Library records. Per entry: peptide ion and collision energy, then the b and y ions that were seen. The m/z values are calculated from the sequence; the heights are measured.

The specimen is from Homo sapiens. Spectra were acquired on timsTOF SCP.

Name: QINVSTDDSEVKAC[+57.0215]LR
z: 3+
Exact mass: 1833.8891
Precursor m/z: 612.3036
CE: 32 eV
# mz;RA;annotation
242.15;258;b2
356.19;452;b3
373.72;426;y6++
438.24;226;y7++
448.23;258;y3
455.26;310;b4
481.76;436;y8++
519.27;673;y4
539.27;347;y9++
596.78;436;y10++
647.31;752;y11++
647.37;363;y5
690.82;999;y12++
740.36;273;y13++
746.43;137;y6
797.38;431;y14++
962.51;216;y8

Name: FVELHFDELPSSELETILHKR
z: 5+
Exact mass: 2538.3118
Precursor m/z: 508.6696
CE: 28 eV
# mz;RA;annotation
303.21;571;y2
376.19;348;b3
440.27;722;y3
448.77;562;y7++
509.24;999;b8++
553.36;205;y4
613.35;776;y10++
626.33;384;b5
656.86;178;y11++
666.44;562;y5
767.49;375;y6
888.43;384;b7
896.53;285;y7

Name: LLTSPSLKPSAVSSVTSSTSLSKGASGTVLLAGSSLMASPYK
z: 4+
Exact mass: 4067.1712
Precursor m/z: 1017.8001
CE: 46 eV
# mz;RA;annotation
407.23;999;y3
494.26;463;y4
565.30;265;y5
712.42;516;b7
769.42;417;y15++
809.42;205;y7
1040.51;265;y10

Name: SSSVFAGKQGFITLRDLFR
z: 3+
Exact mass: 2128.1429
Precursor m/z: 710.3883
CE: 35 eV
# mz;RA;annotation
262.10;667;b3
322.19;85;y2
361.17;188;b4
435.27;475;y3
460.77;233;y7++
508.24;179;b5
517.31;296;y8++
550.30;220;y4
619.36;291;y10++
636.30;309;b7
683.39;229;y11++
706.40;211;y5
712.38;305;b14++
747.43;229;y12++
775.94;999;y13++
790.43;233;b15++
811.46;614;y14++
819.48;116;y6
847.95;211;b16++
885.00;367;y15++
920.53;175;y7
934.53;296;y16++
978.02;175;b18++

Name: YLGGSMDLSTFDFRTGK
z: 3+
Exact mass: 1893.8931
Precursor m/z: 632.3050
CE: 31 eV
# mz;RA;annotation
277.15;443;b2
304.68;674;y5++
305.18;494;y3
334.18;174;b3
362.19;432;y6++
435.73;370;y7++
461.28;303;y4
486.25;443;y8++
529.77;645;y9++
586.31;629;y10++
608.35;746;y5
643.82;544;y11++
723.38;303;y6
724.30;528;b7
781.37;500;y14++
809.88;999;y15++
866.42;354;y16++
870.45;314;y7
971.49;500;y8
1058.53;533;y9
1286.64;62;y11

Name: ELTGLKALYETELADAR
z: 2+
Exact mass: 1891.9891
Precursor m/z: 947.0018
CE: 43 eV
# mz;RA;annotation
243.13;840;b2
361.18;904;y3
432.22;999;y4
514.29;983;b5
545.30;666;y5
642.38;619;b6
674.35;587;y6
713.42;761;b7
1067.50;555;y9

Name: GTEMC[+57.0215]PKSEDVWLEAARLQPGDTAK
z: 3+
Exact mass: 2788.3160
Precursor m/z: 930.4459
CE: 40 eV
# mz;RA;annotation
288.12;619;b3
419.16;238;b4
568.22;963;b10++
579.19;797;b5
588.30;963;y6
617.76;428;b11++
685.38;987;y13++
710.80;535;b12++
767.34;416;b13++
778.41;714;y14++
885.46;571;y16++
1101.52;820;b19++
1106.07;999;y20++
1256.66;333;y12
1369.74;511;y13

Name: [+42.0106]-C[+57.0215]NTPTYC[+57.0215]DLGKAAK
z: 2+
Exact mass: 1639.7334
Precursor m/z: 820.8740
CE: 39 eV
# mz;RA;annotation
203.05;999;b1
218.15;617;y2
289.19;789;y3
317.09;826;b2
418.14;900;b3
474.30;839;y5
515.19;641;b4
587.39;691;y6
616.24;345;b5
702.41;679;y7
779.30;370;b6
862.45;617;y8
1025.51;493;y9
1223.61;629;y11